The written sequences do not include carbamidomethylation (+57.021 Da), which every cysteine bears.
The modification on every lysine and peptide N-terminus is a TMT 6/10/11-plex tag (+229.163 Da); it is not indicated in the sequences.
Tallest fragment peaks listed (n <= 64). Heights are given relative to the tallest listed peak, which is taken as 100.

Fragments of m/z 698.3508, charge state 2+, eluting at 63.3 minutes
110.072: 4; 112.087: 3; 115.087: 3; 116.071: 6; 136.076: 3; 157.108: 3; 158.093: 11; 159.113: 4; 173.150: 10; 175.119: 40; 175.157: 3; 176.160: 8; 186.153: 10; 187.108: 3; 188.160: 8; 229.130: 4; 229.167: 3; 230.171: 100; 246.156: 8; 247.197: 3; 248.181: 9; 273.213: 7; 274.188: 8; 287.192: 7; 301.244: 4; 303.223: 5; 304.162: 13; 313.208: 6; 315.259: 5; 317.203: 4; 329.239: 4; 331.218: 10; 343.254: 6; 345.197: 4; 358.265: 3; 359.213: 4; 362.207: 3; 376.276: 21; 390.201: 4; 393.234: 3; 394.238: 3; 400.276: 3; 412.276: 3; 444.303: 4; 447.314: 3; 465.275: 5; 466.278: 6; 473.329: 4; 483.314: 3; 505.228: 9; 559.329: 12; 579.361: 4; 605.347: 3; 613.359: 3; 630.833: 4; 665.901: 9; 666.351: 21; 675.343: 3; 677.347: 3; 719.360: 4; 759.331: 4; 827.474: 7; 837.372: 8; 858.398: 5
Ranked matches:
#1 TIDCMNSVAR, 99%
Modified residues: only the fixed ones
Molecular formula: C53[13C]4H99N16[15N]O19S2
Bond coverage: 6 of 9
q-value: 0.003
From protein: Vacuolar proton pump subunit B (ATPVB, R1ESF0)
Position in protein: 150-159
Protein's organism: Emiliania huxleyi
Neutral mass: 1394.687 Da
Specificity: one end was not made by the enzyme
Peak annotations: immonium R-17 = 112.087 | y1-18 = 157.108 | y1-17 = 158.093 | y1 = 175.119 | y2-17 = 229.130 | cleaved tag = 230.171 | y2 = 246.156 | a1 = 303.223 | b1 = 331.218 | b2 = 444.303 | b3 = 559.329 | y6 = 677.347 | b4 = 719.360 | y7 = 837.372

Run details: The specimen is from Emiliania huxleyi. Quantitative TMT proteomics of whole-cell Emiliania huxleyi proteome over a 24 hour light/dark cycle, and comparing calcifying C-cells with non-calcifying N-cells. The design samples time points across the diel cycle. enzyme=trypsin. The measurements used Q Exactive HF as the mass spectrometer and HCD for fragmentation.